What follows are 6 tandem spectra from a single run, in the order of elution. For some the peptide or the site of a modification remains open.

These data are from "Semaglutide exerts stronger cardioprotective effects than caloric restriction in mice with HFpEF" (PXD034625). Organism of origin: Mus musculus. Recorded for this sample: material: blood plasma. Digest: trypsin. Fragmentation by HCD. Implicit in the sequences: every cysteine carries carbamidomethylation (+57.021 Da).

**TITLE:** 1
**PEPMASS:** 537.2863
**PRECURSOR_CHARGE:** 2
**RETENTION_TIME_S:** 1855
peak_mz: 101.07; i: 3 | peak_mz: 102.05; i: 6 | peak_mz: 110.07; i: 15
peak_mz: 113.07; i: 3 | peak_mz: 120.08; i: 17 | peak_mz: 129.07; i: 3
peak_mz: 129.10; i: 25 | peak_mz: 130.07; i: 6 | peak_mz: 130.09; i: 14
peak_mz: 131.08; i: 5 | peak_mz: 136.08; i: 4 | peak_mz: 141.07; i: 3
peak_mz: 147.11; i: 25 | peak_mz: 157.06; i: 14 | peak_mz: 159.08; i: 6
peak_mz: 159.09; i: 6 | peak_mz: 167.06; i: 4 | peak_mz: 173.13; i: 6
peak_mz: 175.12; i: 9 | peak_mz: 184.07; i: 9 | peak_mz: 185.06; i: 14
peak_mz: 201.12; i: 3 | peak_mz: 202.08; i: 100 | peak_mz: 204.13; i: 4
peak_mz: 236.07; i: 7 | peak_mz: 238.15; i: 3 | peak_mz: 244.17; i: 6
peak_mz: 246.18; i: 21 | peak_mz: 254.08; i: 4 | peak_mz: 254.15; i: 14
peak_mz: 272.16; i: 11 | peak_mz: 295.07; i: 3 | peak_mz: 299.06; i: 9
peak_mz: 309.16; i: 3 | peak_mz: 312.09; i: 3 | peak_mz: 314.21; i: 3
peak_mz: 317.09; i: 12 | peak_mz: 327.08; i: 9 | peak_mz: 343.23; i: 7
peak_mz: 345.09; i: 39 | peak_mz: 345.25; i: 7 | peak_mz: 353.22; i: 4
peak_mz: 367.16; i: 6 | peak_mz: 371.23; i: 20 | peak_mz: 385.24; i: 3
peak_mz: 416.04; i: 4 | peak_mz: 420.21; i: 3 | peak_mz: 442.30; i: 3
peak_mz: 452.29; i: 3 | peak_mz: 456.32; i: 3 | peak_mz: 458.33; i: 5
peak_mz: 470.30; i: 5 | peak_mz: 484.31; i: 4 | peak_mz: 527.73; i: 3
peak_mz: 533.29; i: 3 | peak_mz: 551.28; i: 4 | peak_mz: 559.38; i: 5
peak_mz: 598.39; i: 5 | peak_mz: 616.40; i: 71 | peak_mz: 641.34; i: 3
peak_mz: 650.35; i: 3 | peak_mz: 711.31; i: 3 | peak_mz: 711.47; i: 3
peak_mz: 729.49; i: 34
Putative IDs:
#1 D[Dehydrated]SCIGTLVVK, possible
#2 DS[Dehydrated]CIGTLVVK, unlikely
Measured neutral mass: 1072.558 Da
Assigned peaks for the leading candidate: 147.11 y1, 246.18 y2, 345.25 y3, 458.33 y4, 559.38 y5, 616.40 y6, 729.49 y7, 185.06 b2, 345.09 b3, 129.10 y1-H2O, 130.09 y1-NH3, 598.39 y6-H2O, 711.47 y7-H2O, 327.08 b3-H2O, 711.31 b7-H2O, 157.06 a2, 317.09 a3, 131.08 int GT-CO, 141.07 int GT-H2O, 159.08 int GT, 254.15 int IGT-H2O, 272.16 int IGT, 314.21 int TLV, 371.23 int GTLV, 385.24 int IGTL

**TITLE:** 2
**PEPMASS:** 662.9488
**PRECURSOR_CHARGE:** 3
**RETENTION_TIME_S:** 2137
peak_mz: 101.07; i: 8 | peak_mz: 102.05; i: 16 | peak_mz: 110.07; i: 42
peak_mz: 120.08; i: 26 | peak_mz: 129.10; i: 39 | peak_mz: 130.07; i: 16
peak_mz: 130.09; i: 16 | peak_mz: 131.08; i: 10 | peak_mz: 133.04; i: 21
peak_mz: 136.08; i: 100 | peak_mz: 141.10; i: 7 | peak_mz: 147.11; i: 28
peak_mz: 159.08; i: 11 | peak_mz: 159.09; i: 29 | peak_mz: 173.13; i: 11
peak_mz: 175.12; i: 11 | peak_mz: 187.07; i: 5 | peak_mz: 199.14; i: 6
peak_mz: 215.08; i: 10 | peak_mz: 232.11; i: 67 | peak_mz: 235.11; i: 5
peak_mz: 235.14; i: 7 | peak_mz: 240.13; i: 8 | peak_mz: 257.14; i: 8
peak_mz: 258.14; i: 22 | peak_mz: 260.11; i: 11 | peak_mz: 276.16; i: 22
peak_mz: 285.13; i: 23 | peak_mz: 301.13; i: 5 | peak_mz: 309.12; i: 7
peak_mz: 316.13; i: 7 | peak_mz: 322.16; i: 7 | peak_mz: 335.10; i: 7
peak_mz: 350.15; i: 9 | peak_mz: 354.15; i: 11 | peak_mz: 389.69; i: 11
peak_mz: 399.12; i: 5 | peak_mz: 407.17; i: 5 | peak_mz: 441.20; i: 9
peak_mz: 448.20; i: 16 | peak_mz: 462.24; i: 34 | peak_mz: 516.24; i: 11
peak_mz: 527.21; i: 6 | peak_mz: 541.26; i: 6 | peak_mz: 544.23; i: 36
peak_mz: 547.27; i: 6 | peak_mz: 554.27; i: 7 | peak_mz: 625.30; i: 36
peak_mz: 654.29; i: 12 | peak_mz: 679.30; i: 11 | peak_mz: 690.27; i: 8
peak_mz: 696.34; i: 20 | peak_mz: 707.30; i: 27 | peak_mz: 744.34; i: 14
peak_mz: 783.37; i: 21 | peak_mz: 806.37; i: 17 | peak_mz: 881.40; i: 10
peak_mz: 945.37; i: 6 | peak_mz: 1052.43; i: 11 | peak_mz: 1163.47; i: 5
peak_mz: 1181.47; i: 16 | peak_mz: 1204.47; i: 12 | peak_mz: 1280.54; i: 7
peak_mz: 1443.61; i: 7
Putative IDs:
#1 CVFHYVEN[Ammonia-loss]GDSAYWEK, likely
Measured neutral mass: 1985.825 Da
Assigned peaks: 147.11 y1, 276.16 y2, 462.24 y3, 625.30 y4, 696.34 y5, 783.37 y6, 1052.43 y9, 1181.47 y10, 1280.54 y11, 1443.61 y12, 260.11 b2, 407.17 b3, 544.23 b4, 707.30 b5, 354.15 b5++, 806.37 b6, 1204.47 b10, 129.10 y1-H2O, 130.09 y1-NH3, 258.14 y2-H2O, 679.30 y5-NH3, 1163.47 y10-H2O, 133.04 a1, 232.11 a2, 516.24 a4, 131.08 int SA-CO, 159.08 int SA, 235.11 int AY, 257.14 int FH-CO, 285.13 int FH, 301.13 int HY, 316.13 int WE, 322.16 int YW-CO, 350.15 int YW, 399.12 int EN[Ammonia-loss]GD, 448.20 int FHY, 547.27 int VFHY, 102.05 immonium E, 110.07 immonium H, 120.08 immonium F, 136.08 immonium Y, 159.09 immonium W

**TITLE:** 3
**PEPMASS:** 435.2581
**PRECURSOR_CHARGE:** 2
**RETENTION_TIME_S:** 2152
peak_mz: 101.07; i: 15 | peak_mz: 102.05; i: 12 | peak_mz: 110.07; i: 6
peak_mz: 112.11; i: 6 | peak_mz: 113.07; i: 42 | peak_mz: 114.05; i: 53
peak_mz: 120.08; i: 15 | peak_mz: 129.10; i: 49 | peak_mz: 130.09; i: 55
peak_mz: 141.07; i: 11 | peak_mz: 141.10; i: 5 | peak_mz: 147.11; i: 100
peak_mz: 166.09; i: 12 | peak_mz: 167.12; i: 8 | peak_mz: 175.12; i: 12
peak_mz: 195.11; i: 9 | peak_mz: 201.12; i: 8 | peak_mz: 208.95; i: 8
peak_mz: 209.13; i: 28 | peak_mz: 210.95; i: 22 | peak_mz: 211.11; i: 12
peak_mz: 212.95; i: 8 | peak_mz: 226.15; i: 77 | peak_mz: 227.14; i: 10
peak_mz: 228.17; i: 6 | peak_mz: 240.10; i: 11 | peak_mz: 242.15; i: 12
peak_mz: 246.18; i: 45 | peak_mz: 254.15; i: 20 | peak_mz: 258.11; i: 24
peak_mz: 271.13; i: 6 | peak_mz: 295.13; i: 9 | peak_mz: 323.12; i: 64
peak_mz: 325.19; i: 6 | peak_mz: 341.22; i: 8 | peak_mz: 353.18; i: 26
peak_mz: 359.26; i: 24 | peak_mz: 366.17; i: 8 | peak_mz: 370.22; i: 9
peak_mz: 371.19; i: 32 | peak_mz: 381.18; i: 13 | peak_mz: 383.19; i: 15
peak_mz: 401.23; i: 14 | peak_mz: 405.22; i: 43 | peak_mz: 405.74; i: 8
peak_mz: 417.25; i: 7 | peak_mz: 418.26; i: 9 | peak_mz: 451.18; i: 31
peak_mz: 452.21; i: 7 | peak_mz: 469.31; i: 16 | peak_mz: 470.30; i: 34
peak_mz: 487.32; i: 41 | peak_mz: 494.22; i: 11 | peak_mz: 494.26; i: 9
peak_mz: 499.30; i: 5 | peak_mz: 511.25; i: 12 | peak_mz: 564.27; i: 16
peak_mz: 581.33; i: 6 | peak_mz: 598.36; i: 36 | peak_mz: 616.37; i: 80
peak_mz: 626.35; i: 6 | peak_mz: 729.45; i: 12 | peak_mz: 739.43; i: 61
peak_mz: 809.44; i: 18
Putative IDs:
#1 [Delta:H(2)C(2)]-NLEQLVK, probable
Cleavages seen: 6 of 6
Measured neutral mass: 868.502 Da
Assigned peaks: 147.11 y1, 246.18 y2, 359.26 y3, 487.32 y4, 616.37 y5, 729.45 y6, 141.07 b1, 254.15 b2, 383.19 b3, 511.25 b4, 129.10 y1-H2O, 130.09 y1-NH3, 228.17 y2-H2O, 469.31 y4-H2O, 470.30 y4-NH3, 598.36 y5-H2O, 366.17 b3-NH3, 494.22 b4-NH3, 113.07 a1, 226.15 a2, 240.10 int EQ-H2O, 242.15 int QL, 258.11 int EQ, 341.22 int QLV, 353.18 int LEQ-H2O, 371.19 int LEQ, 101.07 immonium Q, 102.05 immonium E

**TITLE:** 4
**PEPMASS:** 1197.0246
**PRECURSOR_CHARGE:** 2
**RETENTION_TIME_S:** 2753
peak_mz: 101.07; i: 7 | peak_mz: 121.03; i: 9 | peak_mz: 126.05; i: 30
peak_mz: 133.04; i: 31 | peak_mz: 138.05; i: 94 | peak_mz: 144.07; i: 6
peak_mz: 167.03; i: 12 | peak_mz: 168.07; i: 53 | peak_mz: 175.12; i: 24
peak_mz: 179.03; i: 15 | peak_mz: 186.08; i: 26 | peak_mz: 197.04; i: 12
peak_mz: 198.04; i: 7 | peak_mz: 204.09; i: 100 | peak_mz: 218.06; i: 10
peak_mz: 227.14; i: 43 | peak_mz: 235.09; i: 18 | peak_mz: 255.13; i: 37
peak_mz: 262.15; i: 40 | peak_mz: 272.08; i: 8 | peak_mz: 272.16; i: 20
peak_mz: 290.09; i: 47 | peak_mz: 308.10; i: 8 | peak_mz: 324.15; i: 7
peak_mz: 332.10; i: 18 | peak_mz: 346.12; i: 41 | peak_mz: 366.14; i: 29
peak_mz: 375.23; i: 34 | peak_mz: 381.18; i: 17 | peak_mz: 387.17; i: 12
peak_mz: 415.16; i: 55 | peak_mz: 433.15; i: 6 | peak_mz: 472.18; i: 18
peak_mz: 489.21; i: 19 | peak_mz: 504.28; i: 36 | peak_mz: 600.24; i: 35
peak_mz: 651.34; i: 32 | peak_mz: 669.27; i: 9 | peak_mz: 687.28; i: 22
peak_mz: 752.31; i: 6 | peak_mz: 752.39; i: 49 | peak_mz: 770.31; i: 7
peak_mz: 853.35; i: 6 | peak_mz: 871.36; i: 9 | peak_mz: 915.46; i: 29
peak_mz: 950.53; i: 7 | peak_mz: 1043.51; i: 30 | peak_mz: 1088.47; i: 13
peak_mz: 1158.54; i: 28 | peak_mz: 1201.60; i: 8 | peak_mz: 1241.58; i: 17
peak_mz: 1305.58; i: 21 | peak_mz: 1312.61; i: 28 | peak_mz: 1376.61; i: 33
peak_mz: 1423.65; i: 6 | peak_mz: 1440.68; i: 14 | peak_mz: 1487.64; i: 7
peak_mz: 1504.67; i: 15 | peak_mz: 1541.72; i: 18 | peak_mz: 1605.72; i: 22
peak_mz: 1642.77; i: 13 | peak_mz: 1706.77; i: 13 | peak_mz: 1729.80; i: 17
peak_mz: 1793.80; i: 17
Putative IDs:
#1 [Delta:H(2)C(2)]-DLCGQSTTQAM[Oxidation]DQYTFELSR, probable
Cleavages seen: 18 of 19
Measured neutral mass: 2392.035 Da
Assigned peaks: 175.12 y1, 262.15 y2, 375.23 y3, 504.28 y4, 651.34 y5, 752.39 y6, 915.46 y7, 1043.51 y8, 1158.54 y9, 1305.58 y10, 1376.61 y11, 1504.67 y12, 1605.72 y13, 1706.77 y14, 1793.80 y15, 255.13 b2, 415.16 b3, 472.18 b4, 600.24 b5, 687.28 b6, 1088.47 b10, 1241.58 y10-CH4SO, 1312.61 y11-CH4SO, 1440.68 y12-CH4SO, 1487.64 y12-NH3, 1541.72 y13-CH4SO, 1642.77 y14-CH4SO, 1729.80 y15-CH4SO, 669.27 b6-H2O, 770.31 b7-H2O, 871.36 b8-H2O, 227.14 a2, 387.17 a3, 218.06 int CG, 346.12 int CGQ, 433.15 int CGQS, 101.07 immonium Q, 133.04 immonium C(cam)

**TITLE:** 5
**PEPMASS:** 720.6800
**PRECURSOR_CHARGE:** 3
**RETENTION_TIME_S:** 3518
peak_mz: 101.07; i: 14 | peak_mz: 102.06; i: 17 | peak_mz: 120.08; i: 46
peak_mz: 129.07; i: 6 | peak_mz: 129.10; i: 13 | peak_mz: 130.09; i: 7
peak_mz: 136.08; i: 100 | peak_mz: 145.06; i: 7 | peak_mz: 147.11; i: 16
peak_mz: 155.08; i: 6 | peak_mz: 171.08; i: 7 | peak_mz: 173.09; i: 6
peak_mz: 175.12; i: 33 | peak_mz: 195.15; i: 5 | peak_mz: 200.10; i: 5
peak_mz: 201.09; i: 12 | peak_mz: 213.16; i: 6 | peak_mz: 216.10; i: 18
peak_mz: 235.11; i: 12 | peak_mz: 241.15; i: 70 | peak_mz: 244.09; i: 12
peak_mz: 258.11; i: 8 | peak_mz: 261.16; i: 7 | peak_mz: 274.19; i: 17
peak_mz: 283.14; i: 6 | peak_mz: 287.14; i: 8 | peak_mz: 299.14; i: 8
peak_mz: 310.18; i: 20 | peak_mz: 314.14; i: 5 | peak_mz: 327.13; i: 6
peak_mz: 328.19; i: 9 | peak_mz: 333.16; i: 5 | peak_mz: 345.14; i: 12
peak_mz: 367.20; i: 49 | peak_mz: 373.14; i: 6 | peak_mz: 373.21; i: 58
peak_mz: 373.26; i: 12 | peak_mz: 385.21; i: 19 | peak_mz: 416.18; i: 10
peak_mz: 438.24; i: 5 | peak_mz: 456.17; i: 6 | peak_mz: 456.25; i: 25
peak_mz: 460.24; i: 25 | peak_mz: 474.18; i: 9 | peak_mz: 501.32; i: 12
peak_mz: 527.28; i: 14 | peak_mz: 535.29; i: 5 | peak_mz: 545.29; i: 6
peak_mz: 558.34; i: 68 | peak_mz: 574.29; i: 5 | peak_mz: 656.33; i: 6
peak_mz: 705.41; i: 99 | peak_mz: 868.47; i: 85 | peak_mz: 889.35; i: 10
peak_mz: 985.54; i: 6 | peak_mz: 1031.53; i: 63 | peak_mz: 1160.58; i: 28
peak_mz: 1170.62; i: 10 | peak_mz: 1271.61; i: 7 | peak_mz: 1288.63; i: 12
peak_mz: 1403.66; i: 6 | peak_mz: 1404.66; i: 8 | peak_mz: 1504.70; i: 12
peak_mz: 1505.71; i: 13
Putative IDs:
#1 [Formyl]-IVSGAAETDQEYYFGQVVR, likely
#2 IVS[Formyl]GAAETDQEYYFGQVVR, unlikely
Measured neutral mass: 2159.018 Da
Assigned peaks for the leading candidate: 175.12 y1, 274.19 y2, 373.26 y3, 501.32 y4, 558.34 y5, 705.41 y6, 868.47 y7, 1031.53 y8, 1160.58 y9, 1288.63 y10, 1403.66 y11, 1504.70 y12, 241.15 b2, 328.19 b3, 385.21 b4, 456.25 b5, 527.28 b6, 656.33 b7, 1271.61 y10-NH3, 310.18 b3-H2O, 367.20 b4-H2O, 438.24 b5-H2O, 213.16 a2, 129.07 int GA, 145.06 int SG, 173.09 int AE-CO, 200.10 int GAA, 201.09 int AE, 216.10 int SGA, 244.09 int DQ, 258.11 int QE, 287.14 int SGAA, 299.14 int YY-CO, 327.13 int YY, 333.16 int FGQ, 345.14 int TDQ, 373.14 int DQE, 456.17 int EYY, 474.18 int ETDQ, 101.07 immonium Q, 102.06 immonium E, 120.08 immonium F, 136.08 immonium Y, 1404.66 y11 M+1, 1505.71 y12 M+1

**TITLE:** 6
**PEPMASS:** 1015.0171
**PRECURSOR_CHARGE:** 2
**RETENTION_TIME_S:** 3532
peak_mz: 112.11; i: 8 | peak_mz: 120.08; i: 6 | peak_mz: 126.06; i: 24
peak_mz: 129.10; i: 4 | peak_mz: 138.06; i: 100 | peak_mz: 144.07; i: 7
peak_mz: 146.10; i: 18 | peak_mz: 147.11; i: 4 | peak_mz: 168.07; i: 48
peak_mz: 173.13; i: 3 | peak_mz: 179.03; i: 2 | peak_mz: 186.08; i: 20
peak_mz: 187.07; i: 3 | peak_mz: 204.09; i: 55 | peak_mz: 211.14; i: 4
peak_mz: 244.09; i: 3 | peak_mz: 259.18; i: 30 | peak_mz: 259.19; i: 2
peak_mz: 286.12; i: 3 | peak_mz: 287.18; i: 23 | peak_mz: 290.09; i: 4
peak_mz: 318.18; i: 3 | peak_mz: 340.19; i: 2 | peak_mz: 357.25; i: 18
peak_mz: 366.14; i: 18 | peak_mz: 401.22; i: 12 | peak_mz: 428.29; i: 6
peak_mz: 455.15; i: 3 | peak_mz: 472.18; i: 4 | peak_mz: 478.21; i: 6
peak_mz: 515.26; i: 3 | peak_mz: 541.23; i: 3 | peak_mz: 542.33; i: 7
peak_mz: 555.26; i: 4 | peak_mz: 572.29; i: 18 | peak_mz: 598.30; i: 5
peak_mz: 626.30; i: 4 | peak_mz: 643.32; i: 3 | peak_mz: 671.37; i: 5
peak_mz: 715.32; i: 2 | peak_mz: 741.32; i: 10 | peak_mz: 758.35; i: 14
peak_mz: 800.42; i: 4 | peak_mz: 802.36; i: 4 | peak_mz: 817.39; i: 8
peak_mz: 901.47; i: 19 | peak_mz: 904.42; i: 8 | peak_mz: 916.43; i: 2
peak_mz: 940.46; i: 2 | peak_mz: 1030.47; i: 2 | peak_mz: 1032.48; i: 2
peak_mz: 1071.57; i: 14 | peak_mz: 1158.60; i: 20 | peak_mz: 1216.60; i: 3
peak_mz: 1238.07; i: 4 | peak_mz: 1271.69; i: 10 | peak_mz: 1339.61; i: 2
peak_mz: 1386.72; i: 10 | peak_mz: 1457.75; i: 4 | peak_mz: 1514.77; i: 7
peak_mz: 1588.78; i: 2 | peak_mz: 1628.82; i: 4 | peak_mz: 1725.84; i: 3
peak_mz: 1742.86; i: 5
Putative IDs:
#1 [Delta:H(2)C(2)]-IFNNGADLSGITEENAPLK, possible
Measured neutral mass: 2028.020 Da
Assigned peaks: 147.11 y1, 357.25 y3, 428.29 y4, 542.33 y5, 671.37 y6, 800.42 y7, 901.47 y8, 1071.57 y10, 1158.60 y11, 1271.69 y12, 1386.72 y13, 1457.75 y14, 1514.77 y15, 1628.82 y16, 1742.86 y17, 287.18 b2, 401.22 b3, 515.26 b4, 572.29 b5, 643.32 b6, 758.35 b7, 129.10 y1-H2O, 1725.84 y17-NH3, 555.26 b5-NH3, 626.30 b6-NH3, 741.32 b7-NH3, 940.46 b9-H2O, 112.11 a1, 259.18 a2, 187.07 int AD, 211.14 int PL, 244.09 int EN, 286.12 int NNG, 120.08 immonium F